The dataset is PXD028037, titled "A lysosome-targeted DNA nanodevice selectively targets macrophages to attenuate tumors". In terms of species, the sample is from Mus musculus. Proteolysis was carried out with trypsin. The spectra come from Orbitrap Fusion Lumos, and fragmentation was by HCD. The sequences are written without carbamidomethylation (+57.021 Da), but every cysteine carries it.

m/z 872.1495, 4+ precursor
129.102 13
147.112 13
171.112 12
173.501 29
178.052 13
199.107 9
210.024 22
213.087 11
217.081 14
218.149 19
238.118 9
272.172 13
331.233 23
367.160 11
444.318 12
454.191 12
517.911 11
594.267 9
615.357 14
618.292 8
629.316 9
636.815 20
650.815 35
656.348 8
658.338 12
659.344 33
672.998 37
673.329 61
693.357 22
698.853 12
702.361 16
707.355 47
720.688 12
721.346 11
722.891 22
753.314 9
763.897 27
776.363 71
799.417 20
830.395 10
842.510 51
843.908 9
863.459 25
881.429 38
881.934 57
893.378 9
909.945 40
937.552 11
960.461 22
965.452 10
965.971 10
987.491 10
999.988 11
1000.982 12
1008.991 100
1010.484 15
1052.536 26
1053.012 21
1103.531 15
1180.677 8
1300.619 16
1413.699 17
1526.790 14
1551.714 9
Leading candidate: TDSFSNTASSPDATSPTGPLPSDQHQEDSGKAPR - 90%
Mods: none
Formula: C143H221N43O59
Theoretical neutral mass: 3484.5615 Da
Matched intensity: 40%
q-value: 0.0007
From protein: Rho GTPase-activating protein 25 (Arhgap25, Q8BYW1)
Organism: Mus musculus
Observed mass: 3484.569 Da
Stretches of unproven order: T1-D2, S3-T7, A8-S15, P19-L20, P21-H25, Q26-D28, S29-A32, P33-R34
Fragment matches:
ion	m/z
y2	272.17
y6	615.36
y9	987.49
y14	1551.71
y14++	776.36
y14+++	517.91
y16++	881.43
y17++	909.95
y18++	960.46
y19++	1008.99
y19+++	673.00
b2	217.08
b7	753.31
y11-NH3++	618.29
y19-H2O++	999.99
y19+++ isotope	673.33
y16++ isotope	881.93
Another precursor seems to contribute: LGETYKDHENIIIAK (2+, m/z 872.47): y1 147.11, b2 171.11, y2 218.15, y3 331.23, y4 444.32, y8 937.55, y10 1180.68, b11 1300.62, b12 1413.70, b13 1526.79